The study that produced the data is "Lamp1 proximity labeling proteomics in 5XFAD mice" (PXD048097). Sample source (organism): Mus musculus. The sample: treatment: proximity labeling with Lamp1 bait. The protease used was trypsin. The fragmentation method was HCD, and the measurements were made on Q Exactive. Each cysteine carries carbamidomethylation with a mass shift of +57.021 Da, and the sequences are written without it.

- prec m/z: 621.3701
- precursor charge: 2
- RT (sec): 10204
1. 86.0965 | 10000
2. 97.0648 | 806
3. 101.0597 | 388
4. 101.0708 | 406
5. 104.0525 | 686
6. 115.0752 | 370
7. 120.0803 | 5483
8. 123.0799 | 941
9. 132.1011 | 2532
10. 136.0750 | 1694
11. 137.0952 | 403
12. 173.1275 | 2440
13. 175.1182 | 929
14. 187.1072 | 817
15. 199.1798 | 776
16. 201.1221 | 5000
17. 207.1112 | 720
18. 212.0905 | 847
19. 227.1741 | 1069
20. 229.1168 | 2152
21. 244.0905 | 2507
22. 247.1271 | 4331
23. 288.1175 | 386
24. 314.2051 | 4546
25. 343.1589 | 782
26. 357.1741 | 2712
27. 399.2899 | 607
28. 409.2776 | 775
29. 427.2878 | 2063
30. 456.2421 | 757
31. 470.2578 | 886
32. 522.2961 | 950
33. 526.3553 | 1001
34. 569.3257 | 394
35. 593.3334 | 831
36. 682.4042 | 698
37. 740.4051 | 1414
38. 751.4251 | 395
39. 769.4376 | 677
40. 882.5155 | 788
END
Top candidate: SLLLVDQLIDL 99%
Modified residues: none | Formula: C57H100N12O18 | Monoisotopic mass: 1240.7279 Da | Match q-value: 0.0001 | Protein: AP2-associated protein kinase 1 (Aak1, Q3UHJ0) | Position in protein: 949-959 | Species: Mus musculus | Precursor neutral mass: 1240.726 Da | Residues the ladder does not order: S1-L2, D6-Q7
Ions assigned: y1 +L = 132.1011, y2 +D = 247.1271, b2 +SL = 201.1221, b3 +L = 314.2051, b4 +L = 427.2878, b5 +V = 526.3553, b7 +DQ = 769.4376, b8 +L = 882.5155, y2-H2O = 229.1168, b4-H2O = 409.2776, b7-H2O = 751.4251, a2 = 173.1275, internal LL-CO = 199.1798, internal LL = 227.1741, internal DQ = 244.0905, internal VDQ = 343.1589, internal DQL = 357.1741, internal LVDQ = 456.2421, internal DQLI = 470.2578, imm. L/I = 86.0965, imm. Q = 101.0708